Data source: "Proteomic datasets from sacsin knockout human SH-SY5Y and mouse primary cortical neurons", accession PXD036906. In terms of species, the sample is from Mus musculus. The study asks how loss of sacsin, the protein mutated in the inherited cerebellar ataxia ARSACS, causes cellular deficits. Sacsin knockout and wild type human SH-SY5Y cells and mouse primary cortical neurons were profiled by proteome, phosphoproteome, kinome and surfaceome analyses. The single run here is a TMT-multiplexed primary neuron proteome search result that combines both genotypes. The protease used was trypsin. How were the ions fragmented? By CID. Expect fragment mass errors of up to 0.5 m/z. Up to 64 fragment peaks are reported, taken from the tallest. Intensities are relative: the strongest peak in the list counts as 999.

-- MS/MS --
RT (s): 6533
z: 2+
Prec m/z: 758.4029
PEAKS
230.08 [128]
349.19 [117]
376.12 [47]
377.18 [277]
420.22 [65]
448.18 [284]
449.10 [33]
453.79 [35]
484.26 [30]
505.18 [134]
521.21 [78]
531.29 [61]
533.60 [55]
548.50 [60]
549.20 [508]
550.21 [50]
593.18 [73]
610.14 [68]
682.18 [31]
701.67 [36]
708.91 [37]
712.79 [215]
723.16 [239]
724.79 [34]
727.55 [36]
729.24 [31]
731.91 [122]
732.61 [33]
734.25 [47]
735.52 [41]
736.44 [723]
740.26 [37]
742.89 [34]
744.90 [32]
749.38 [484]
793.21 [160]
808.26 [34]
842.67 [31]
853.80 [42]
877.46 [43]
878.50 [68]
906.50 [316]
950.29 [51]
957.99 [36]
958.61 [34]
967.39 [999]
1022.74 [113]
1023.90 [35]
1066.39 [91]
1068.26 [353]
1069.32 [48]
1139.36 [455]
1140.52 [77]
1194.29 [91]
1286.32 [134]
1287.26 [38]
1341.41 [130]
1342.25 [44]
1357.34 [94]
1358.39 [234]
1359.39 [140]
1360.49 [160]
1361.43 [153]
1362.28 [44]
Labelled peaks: 349.19 = a1 | 377.18 = b1 | 420.22 = a2 | 448.18 = b2 | 449.10 = b2+i | 484.26 = y7²⁺ | 521.21 = a3 | 531.29 = b3-H2O | 549.20 = b3 | 550.21 = b3+i | 593.18 = y4-NH3 | 610.14 = y4 | 723.16 = y5 | 749.38 = precursor-H2O²⁺ | 793.21 = b5 | 906.50 = b6 | 950.29 = y7-NH3 | 967.39 = y7 | 1066.39 = b7 | 1068.26 = y8 | 1069.32 = y8+i | 1139.36 = y9 | 1140.52 = y9+i | 1194.29 = b8 | 1341.41 = b9 | 1342.25 = b9+i
Shortlist:
1) (tmt)-FATPFLC(cam)QFR: 99%
PTMs: a TMT 6/10/11-plex tag on the N-terminus and carbamidomethylation on C7
Mass error: +0.4 ppm
Intensity explained: 60%
Bonds covered: 8 of 9
Protein: Lipid droplet-associated hydrolase (Ldah, Q8BVA5)
Residues: 179-188
Taxon: Mus musculus
Measured neutral mass: 1514.791 Da
Residues whose order the peaks leave open: P4-F5